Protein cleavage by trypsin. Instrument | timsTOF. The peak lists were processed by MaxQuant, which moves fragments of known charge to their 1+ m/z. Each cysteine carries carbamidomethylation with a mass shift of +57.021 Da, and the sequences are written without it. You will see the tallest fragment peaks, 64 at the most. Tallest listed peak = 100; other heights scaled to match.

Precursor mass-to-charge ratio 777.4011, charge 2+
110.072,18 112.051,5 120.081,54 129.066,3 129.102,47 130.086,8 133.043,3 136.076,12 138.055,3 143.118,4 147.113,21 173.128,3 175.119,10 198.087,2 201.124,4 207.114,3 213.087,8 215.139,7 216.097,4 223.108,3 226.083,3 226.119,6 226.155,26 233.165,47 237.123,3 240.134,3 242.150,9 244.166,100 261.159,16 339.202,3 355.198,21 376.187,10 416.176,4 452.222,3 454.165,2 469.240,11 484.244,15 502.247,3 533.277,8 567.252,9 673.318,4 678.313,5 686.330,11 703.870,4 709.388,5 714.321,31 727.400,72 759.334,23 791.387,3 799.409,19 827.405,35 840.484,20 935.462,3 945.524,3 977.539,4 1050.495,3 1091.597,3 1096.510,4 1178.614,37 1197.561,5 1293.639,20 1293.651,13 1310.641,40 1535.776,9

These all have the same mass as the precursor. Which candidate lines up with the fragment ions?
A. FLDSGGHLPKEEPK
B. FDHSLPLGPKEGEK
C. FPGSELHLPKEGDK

A

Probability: 0.99
Explained peaks: y1 at 147.113 | y2 at 244.166 | y4 at 502.247 | y6 at 727.400 | y7 at 840.484 | y8 at 977.539 | y10 at 1091.597 | y11 at 1178.614 | y12 at 1293.639 | y13^2 at 703.870 | b2 at 261.159 | b3 at 376.187 | b7 at 714.321 | b8 at 827.405 | b12 at 1310.641 | y1-H2O at 129.102 | y1-NH3 at 130.086 | y2-H2O at 226.155 | y3-H2O at 355.198 | y4-H2O at 484.244 | y6-H2O at 709.388 | a2 at 233.165 | a7 at 686.330 | a8 at 799.409 | H immonium at 110.072 | F immonium at 120.081